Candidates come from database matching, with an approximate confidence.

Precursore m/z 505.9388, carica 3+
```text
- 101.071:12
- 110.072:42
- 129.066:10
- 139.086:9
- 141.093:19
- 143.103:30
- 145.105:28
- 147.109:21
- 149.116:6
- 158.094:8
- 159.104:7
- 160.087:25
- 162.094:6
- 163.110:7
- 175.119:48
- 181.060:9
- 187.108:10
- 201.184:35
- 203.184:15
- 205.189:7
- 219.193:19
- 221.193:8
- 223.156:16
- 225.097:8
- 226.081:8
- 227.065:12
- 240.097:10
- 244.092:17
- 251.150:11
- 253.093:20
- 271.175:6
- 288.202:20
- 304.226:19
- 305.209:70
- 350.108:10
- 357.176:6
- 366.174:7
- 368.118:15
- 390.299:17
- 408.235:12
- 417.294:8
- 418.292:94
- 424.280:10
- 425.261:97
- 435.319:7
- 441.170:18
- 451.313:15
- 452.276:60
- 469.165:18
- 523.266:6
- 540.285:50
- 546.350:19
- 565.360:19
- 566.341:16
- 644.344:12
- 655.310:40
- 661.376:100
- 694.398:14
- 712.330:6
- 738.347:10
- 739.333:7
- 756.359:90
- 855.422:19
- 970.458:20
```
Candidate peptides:
#1 [iTRAQ8plex]-LQDVTDDHIR 99%
Calculated mass: 1514.7996 Da; Precursor error: -3.3 ppm; Matched intensity: 63%; Bond coverage: 9 of 9; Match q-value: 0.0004; From protein: Flavin reductase (NADPH) (Blvrb, Q923D2); Protein positions: 125-134; Species: Mus musculus; Order taken from the database: none
Assigned peaks: 101.07 [Imm-Q], 110.07 [Imm-H], 158.09 [y1-NH3], 175.12 [y1], 225.10 [internal-DH-CO], 244.09 [internal-QD], 251.15 [internal-HI], 253.09 [internal-DH], 271.18 [y2-NH3], 288.20 [y2], 305.21 [intact tag], 366.17 [internal-DHI], 368.12 [internal-DDH], 390.30 [a1], 408.24 [y3-NH3], 418.29 [b1], 425.26 [y3], 469.17 [internal-TDDH], 523.27 [y4-NH3], 540.29 [y4], 546.35 [b2], 644.34 [b3-NH3], 655.31 [y5], 661.38 [b3], 738.35 [y6-H2O], 739.33 [y6-NH3], 756.36 [y6], 855.42 [y7], 970.46 [y8]

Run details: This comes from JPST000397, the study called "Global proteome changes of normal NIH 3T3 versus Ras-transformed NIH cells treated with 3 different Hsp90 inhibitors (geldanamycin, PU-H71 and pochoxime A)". The biological source of the sample is Mus musculus. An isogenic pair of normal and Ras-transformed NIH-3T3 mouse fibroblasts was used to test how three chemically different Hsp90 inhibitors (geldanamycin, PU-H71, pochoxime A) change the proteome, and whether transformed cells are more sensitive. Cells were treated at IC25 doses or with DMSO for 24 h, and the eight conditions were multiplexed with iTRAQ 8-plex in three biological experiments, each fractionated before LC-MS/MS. Sample details: material: cultured fibroblast cells; time: 24 h treatment; medium: DMEM with 10% fetal bovine serum; mixed in run: normal NIH-3T3 and Ras-transformed NIH-3T3 cells treated with vehicle (DMSO), geldanamycin, PU-H71 or pochoxime A. Digestion protease: trypsin. Run on TripleTOF 5600.